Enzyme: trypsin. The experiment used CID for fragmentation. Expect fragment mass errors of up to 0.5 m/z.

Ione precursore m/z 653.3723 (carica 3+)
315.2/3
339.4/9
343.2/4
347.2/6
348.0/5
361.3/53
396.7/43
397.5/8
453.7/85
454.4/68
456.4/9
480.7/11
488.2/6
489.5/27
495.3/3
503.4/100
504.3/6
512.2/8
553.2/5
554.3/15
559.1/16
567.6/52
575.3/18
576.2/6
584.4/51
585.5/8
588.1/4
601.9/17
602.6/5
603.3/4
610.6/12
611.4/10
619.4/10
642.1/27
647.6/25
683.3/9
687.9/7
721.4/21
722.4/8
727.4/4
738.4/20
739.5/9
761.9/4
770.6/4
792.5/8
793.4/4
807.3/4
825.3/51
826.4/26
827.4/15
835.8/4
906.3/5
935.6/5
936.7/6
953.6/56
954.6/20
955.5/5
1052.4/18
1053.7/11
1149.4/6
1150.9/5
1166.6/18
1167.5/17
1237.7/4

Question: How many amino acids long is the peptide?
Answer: Its length is 15 residues.

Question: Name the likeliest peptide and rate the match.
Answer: (tmt)-LIQHANVQSYSSLIR - 99%

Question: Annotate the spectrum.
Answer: 315.2 is a1; 343.2 is b1; 361.3 is b4^2+; 396.7 is b5^2+; 453.7 is b6^2+; 456.4 is b2; 488.2 is y4; 503.4 is b7^2+; 567.6 is b8^2+; 575.3 is y5; 576.2 is y5 iso1; 584.4 is b3; 585.5 is b3 iso1; 601.9 is b9-H2O^2+; 610.6 is y11-H2O^2+ or b9^2+; 619.4 is y11^2+; 647.6 is precursor-H2O^3+; 683.3 is b10-H2O^2+; 687.9 is y12^2+; 721.4 is b4; 722.4 is b4 iso1; 738.4 is y6; 739.5 is y6 iso1; 792.5 is b5; 793.4 is b5 iso1; 825.3 is y7; 826.4 is y7 iso1; 935.6 is y8-H2O; 953.6 is y8; 954.6 is y8 iso1; 1052.4 is y9; 1166.6 is y10; 1237.7 is y11